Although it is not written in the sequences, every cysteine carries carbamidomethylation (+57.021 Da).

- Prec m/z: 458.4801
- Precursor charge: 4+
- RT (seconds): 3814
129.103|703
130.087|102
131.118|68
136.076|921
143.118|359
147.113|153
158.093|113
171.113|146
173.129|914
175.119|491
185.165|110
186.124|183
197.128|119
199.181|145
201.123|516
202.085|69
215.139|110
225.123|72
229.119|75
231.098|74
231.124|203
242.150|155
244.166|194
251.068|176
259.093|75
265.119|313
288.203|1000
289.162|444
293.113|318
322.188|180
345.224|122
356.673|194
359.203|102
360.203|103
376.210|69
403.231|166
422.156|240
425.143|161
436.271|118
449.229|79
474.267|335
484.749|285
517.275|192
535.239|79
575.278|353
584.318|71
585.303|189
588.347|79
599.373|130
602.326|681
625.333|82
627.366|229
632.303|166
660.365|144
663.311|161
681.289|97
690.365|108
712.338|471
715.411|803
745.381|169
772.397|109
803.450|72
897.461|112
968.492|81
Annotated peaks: [(136.076, "imm Y"), (158.093, "y1-NH3"), (175.119, "y1"), (242.150, "internal LAG"), (265.119, "a2"), (288.203, "y2"), (293.113, "b2"), (356.673, "y6(2+)"), (403.231, "y3"), (422.156, "b3"), (425.143, "internal HGDD"), (449.229, "y8(2+)"), (484.749, "y9(2+)"), (535.239, "b4"), (575.278, "y5"), (712.338, "y6"), (897.461, "y8"), (968.492, "y9")]
Candidate: YEELQSLAGKHGDDLR (confidence 0.75) / YEELQVTAGKHGDN(+0.98)LR (confidence 0.15)

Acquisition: Organism: Homo sapiens. Conditions of this sample: material: colon mucosa biopsy (sigmoid); clinical group: ulcerative colitis (non-inflamed tissue); method: nanoLC C18, Q Exactive Plus, positive DDA, label-free. Proteins were proteolysed with trypsin. Tandem mass spectra were obtained by HCD.